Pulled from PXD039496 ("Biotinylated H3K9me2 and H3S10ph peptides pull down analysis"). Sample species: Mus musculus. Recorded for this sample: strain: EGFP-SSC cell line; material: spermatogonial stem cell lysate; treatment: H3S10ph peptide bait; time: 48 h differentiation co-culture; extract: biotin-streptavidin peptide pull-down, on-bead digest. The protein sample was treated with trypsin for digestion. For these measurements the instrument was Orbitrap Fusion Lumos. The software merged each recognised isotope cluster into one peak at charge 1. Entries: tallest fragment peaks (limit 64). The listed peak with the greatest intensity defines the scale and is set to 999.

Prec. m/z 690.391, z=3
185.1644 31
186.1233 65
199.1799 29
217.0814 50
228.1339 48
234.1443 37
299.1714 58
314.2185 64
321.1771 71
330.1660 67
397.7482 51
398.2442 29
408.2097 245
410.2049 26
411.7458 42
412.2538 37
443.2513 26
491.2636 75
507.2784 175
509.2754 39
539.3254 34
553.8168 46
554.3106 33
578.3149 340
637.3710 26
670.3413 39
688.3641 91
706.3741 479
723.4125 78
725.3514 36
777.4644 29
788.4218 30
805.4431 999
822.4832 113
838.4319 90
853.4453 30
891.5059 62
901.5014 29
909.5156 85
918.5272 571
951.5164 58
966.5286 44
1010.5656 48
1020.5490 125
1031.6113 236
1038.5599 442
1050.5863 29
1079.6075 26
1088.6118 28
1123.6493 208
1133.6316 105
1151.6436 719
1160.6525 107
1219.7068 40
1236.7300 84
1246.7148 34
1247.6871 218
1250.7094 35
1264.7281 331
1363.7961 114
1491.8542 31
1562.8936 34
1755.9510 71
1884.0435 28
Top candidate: [Carbamidomethyl]-KKPAGPSVSELIVQAVSSSK
Confidence: fairly high, 90%
Theoretical neutral mass: 2068.1528 Da; Backbone bonds with an ion: 15 of 19; From protein: Histone H1.1 (H1-1, P43275); Neutral mass: 2068.151 Da
Annotation: b(1) = 186.1233, internal-SE = 217.0814, internal-VQ = 228.1339, y(2) = 234.1443, internal-VQA = 299.1714, b(2) = 314.2185, y(3) = 321.1771, internal-SEL = 330.1660, y(4) = 408.2097, internal-PAGPS = 410.2049, b(8)²⁺ = 411.7458, internal-IVQA = 412.2538, internal-SELI = 443.2513, y(5) = 507.2784, internal-PAGPSV = 509.2754, b(5) = 539.3254, y(6) = 578.3149, y(7)-H2O = 688.3641, y(7) = 706.3741, b(7) = 723.4125, y(8)-NH3 = 788.4218, y(8) = 805.4431, b(8) = 822.4832, b(9)-H2O = 891.5059, y(9)-NH3 = 901.5014, b(9) = 909.5156, y(9) = 918.5272, a(10) = 1010.5656, b(10)-H2O = 1020.5490, y(10) = 1031.6113, b(10) = 1038.5599, a(11) = 1123.6493, b(11)-H2O = 1133.6316, b(11) = 1151.6436, y(11) = 1160.6525, a(12) = 1236.7300, b(12)-H2O = 1246.7148, y(12) = 1247.6871, b(12) = 1264.7281, b(13) = 1363.7961, b(14) = 1491.8542, b(15) = 1562.8936, y(18) = 1755.9510, y(19) = 1884.0435